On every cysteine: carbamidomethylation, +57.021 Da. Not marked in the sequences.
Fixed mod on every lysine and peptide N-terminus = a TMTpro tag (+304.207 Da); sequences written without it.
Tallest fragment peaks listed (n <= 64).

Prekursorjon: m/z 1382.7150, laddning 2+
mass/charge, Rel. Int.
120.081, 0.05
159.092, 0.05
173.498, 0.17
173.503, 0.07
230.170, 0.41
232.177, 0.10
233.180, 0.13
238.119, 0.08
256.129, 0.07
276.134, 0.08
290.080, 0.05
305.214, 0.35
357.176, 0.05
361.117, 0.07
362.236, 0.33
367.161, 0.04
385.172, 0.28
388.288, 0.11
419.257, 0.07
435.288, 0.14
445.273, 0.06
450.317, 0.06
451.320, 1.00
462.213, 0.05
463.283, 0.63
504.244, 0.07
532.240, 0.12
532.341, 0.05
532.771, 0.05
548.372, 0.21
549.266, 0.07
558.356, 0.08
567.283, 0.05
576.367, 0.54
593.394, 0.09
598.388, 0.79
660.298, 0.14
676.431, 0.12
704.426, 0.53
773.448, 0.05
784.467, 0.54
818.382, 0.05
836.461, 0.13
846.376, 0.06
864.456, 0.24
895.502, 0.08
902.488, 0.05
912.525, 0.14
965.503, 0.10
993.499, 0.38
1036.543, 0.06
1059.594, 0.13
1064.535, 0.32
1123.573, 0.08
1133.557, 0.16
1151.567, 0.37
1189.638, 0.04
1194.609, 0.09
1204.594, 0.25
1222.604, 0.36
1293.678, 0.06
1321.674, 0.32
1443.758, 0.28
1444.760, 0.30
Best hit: GTLQCEASAVPSAEFQWFK [99%]
PTMs: only the fixed ones | Error: -1.2 ppm | Organism: Rattus norvegicus | Residues whose order the peaks leave open: P11-E14
Peak labels:
| m/z | ion |
|---|---|
| 451.320 | y1 |
| 598.388 | y2 |
| 784.467 | y3 |
| 912.525 | y4 |
| 1059.594 | y5 |
| 1443.758 | y9 |
| 362.236 | b1 |
| 463.283 | b2 |
| 576.367 | b3 |
| 704.426 | b4 |
| 864.456 | b5 |
| 993.499 | b6 |
| 1064.535 | b7 |
| 1151.567 | b8 |
| 1222.604 | b9 |
| 1321.674 | b10 |
| 895.502 | y4-NH3 |
| 445.273 | b2-H2O |
| 558.356 | b3-H2O |
| 1133.557 | b8-H2O |
| 1204.594 | b9-H2O |
| 435.288 | a2 |
| 548.372 | a3 |
| 676.431 | a4 |
| 836.461 | a5 |
| 965.503 | a6 |
| 1036.543 | a7 |
| 1123.573 | a8 |
| 1194.609 | a9 |
| 1293.678 | a10 |
| 238.119 | internal PSA-H2O |
| 256.129 | internal PSA |
| 276.134 | internal FQ |
| 290.080 | internal CE |
| 361.117 | internal CEA |
| 385.172 | internal PSAE |
| 462.213 | internal FQW |
| 532.240 | internal PSAEF |
| 660.298 | internal PSAEFQ |
| 120.081 | immonium F |
| 159.092 | immonium W |
| 305.214 | tag ion |
| 1444.760 | y9 M+1 |

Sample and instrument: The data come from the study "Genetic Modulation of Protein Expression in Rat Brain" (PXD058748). Source organism: Rattus norvegicus. Conditions of this sample: material: whole brain. The proteins underwent trypsin digestion. Spectra were recorded on Orbitrap Fusion using HCD fragmentation.